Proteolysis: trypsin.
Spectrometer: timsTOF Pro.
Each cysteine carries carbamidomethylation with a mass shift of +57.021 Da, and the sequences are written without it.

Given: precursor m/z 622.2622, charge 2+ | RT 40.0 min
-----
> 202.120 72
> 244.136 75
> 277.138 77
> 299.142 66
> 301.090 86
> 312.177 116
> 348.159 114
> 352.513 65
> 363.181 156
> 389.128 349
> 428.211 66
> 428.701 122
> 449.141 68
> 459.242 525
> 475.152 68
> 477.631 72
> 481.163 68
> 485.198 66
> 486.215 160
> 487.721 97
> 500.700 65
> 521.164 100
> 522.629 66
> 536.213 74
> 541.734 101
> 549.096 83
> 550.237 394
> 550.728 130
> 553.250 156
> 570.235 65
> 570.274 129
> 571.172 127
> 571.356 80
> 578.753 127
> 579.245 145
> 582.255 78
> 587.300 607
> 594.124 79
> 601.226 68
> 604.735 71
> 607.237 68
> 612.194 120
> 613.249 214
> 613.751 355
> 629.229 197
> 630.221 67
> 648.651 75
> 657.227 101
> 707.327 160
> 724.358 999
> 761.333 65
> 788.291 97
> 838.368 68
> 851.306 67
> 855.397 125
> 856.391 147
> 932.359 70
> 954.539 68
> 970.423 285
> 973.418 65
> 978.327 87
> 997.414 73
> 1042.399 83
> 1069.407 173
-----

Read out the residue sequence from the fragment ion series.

Precursor m/z = 622.2622, charge = 2+, neutral mass = 1242.510 Da.

y series (read from the C-terminus; start 19.018, water plus a proton):
y2 312.177: +293.159 = tentatively H + R, order unknown
y3 459.242: +147.065 = F
y4 587.300: +128.058 = Q
y5 724.358: +137.058 = H
y6 855.397: +131.039 = M
y7 970.423: +115.026 = D
Step from the last y ion to MH+: 273.09 = tentatively S + W, order unknown

b series, N-terminal residue first, counted from a proton (1.007):
b ion 389.128: +388.121 = residues not identified by this step
b ion 657.227: +268.099 = tentatively H + M, order unknown
b ion 932.359: +275.132 = tentatively F + Q, or K + M(+15.99), order unknown
b ion 1069.407: +137.048 = H
Gap from the last b ion to MH+ - H2O: 156.10 = R

Result: {273.09}DMHQFHR, incomplete where a mass is shown.

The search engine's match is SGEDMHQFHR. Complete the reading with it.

273.09: SGE, 273.096 by calculation
Its calculated mass is 1242.520 Da, and the precursor gives 1242.510.

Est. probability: 99%
What each peak is: 312.18 y2 | 389.13 b4 | 459.24 y3 | 550.24 y8²⁺ | 570.24 y9-NH3²⁺ | 570.27 y4-NH3 | 587.30 y4 | 613.75 precursor-NH3²⁺ | 629.23 a6 | 657.23 b6 | 707.33 y5-NH3 | 724.36 y5 | 838.37 y6-NH3 | 855.40 y6 | 932.36 b8 | 970.42 y7 | 1069.41 b9